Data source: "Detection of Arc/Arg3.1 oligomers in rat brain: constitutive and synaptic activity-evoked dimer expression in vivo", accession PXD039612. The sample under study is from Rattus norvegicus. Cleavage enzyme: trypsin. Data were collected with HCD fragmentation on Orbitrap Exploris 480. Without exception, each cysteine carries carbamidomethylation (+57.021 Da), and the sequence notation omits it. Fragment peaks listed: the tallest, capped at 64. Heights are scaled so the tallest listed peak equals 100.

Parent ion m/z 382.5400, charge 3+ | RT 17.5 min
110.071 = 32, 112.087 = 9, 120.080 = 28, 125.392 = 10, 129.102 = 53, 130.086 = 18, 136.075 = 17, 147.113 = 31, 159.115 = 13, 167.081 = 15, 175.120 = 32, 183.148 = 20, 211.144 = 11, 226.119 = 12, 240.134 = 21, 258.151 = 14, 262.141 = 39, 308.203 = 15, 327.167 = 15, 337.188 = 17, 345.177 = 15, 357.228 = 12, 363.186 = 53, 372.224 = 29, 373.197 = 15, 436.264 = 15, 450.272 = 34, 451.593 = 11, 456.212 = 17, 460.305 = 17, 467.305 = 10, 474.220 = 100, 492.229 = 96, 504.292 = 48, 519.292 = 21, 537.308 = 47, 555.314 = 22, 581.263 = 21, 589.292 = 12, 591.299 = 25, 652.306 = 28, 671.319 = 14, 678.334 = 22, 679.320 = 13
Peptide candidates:
* EKPLSVETDK (very strong)
Formula: C49H84N12O19; Mass error: +0.5 ppm; Intensity explained: 56%; Cleavages seen: 6 of 9; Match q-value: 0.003; Source protein: Ro60, Y RNA binding protein (Ro60, A0ABK0LK12); Residues whose order the peaks leave open: E1-L4
Peaks accounted for: 474.22: y4-H2O, 492.23: y4, 363.19: y3, 129.10: y1-H2O, 537.31: b5-H2O, 262.14: y2, 450.27: b4-H2O, 147.11: y1, 591.30: y5, 678.33: y6, 555.31: b5, 240.13: b2-H2O, 183.15: int(PL-CO), 130.09: y1-NH3, 337.19: b3-H2O, 345.18: y3-H2O, 211.14: int(PL)